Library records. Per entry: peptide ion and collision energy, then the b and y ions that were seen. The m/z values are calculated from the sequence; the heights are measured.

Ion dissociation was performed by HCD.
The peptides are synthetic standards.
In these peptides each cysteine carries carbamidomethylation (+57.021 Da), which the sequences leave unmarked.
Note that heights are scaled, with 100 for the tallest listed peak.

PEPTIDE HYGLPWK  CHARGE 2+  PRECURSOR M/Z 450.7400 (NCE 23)
"147.113","51" <y1>
"284.648","5" <b5^2+>
"301.130","74" <b2>
"333.192","11" <y2>
"358.151","3" <b3>
"377.687","3" <b6^2+>
"430.245","43" <y3>
"471.235","54" <b4>
"568.288","17" <b5>
"600.350","90" <y5>
"754.367","70" <b6>
"763.414","100" <y6>

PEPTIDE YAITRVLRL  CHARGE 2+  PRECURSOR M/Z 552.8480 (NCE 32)
"132.102","16" <y1>
"235.108","100" <b2>
"288.203","13" <y2>
"348.192","17" <b3>
"379.256","12" <y6^2+>
"401.287","13" <y3>
"435.798","13" <y7^2+>
"449.239","7" <b4>
"471.316","9" <y8^2+>
"487.301","84" <b8^2+>
"500.355","28" <y4>
"605.341","19" <b5>
"704.409","10" <b6>
"757.504","14" <y6>
"817.493","41" <b7>

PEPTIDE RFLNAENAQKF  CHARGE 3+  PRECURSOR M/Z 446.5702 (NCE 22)
"166.086","16" <y1>
"247.142","3" <y4^2+>
"266.156","8" <b4^2+>
"294.181","22" <y2>
"301.674","13" <b5^2+>
"304.177","18" <b2>
"366.195","8" <b6^2+>
"368.685","2" <y6^2+>
"417.261","35" <b3>
"422.240","17" <y3>
"423.217","4" <b7^2+>
"458.735","12" <b8^2+>
"493.277","29" <y4>
"531.304","79" <b4>
"591.301","4" <y10^2+>
"602.341","100" <b5>
"607.320","92" <y5>
"731.383","31" <b6>
"736.362","15" <y6>
"807.400","6" <y7>
"845.426","8" <b7>
"916.464","3" <b8>
"1044.522","6" <b9>

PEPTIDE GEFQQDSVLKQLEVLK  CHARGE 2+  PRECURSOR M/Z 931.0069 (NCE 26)
"147.113","31" <y1>
"260.197","68" <y2>
"359.265","39" <y3>
"462.198","12" <b4>
"488.308","23" <y4>
"601.392","9" <y5>
"700.411","11" <y12^2+>
"705.284","8" <b6>
"729.451","24" <y6>
"751.878","26" <b13^2+>
"801.412","100" <b14^2+>
"837.975","99" <y14^2+>
"857.545","35" <y7>
"857.954","13" <b15^2+>
"891.384","11" <b8>
"970.630","52" <y8>
"1004.468","13" <b9>
"1069.698","10" <y9>
"1156.730","45" <y10>
"1271.757","39" <y11>
"1399.816","13" <y12>
"1502.749","25" <b13>
"1601.817","11" <b14>

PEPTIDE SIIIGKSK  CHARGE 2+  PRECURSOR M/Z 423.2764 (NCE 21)
"147.113","1" <y1>
"201.123","59" <b2>
"234.145","2" <y2>
"314.207","27" <b3>
"323.218","40" <y6^2+>
"362.240","1" <y3>
"379.760","4" <y7^2+>
"419.261","37" <y4>
"427.292","5" <b4>
"532.345","52" <y5>
"645.429","100" <y6>

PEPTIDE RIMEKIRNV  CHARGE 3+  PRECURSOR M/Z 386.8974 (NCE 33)
"118.086","55" <y1>
"270.192","74" <b2>
"388.230","48" <y3>
"401.233","69" <b3>
"501.314","100" <y4>
"521.303","33" <b8^2+>
"530.276","46" <b4>
"629.409","64" <y5>
"658.370","24" <b5>
"758.452","20" <y6>

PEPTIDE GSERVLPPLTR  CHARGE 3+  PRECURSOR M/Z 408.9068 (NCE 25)
"145.061","1" <b2>
"175.119","3" <y1>
"243.655","9" <y4^2+>
"265.140","4" <b5^2+>
"276.167","4" <y2>
"292.182","91" <y5^2+>
"321.682","12" <b6^2+>
"370.208","30" <b7^2+>
"389.251","11" <y3>
"418.735","4" <b8^2+>
"430.204","10" <b4>
"486.303","100" <y4>
"529.273","26" <b5>
"540.830","5" <y9^2+>
"583.356","69" <y5>
"642.357","54" <b6>

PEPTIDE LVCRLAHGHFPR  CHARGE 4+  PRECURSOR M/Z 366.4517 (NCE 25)
"175.119","3" <y1>
"213.160","2" <b2>
"272.172","8" <y2>
"278.653","6" <y4^2+>
"307.164","10" <y5^2+>
"375.693","5" <y6^2+>
"417.549","73" <y10^3+>
"419.240","12" <y3>
"450.572","100" <y11^3+>
"467.754","1" <y8^2+>
"522.780","1" <b9^2+>
"556.299","5" <y4>
"613.320","8" <y5>
"625.820","3" <y10^2+>

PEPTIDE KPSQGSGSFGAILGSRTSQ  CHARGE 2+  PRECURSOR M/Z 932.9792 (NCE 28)
"147.076","33" <y1>
"226.155","22" <b2>
"635.311","22" <y6>
"748.395","11" <y7>
"859.945","100" <b18^2+>
"868.932","78" <y18^2+>
"989.537","11" <y10>
"1117.564","11" <b12>

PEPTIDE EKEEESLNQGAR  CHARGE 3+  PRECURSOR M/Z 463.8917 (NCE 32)
"175.119","25" <y1>
"216.122","2" <y4^2+>
"246.156","11" <y2>
"258.145","6" <b2>
"273.143","3" <y5^2+>
"303.178","72" <y3>
"329.685","1" <y6^2+>
"387.187","8" <b3>
"431.236","57" <y4>
"480.219","7" <b8^2+>
"516.230","6" <b4>
"545.279","100" <y5>
"645.273","5" <b5>
"658.363","7" <y6>
"732.305","15" <b6>
"745.395","4" <y7>
"845.389","4" <b7>
"959.432","1" <b8>

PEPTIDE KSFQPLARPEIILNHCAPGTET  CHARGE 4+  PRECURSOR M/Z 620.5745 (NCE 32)
"120.066","100" <y1>
"216.134","7" <b2>
"249.108","6" <y2>
"363.203","3" <b3>
"464.772","5" <b8^2+>
"491.261","5" <b4>
"504.230","6" <y5>
"577.819","6" <b10^2+>
"582.333","17" <b15^3+>
"634.362","11" <b11^2+>
"635.677","35" <b16^3+>
"659.356","49" <b17^3+>
"690.904","9" <b12^2+>
"691.707","2" <b18^3+>
"701.398","2" <b6>
"710.714","22" <b19^3+>
"744.397","10" <b20^3+>
"747.446","7" <b13^2+>
"776.377","1" <y14^2+>
"787.411","9" <b21^3+>
"804.467","19" <b14^2+>
"872.996","12" <b15^2+>
"953.012","9" <b16^2+>
"988.530","23" <b17^2+>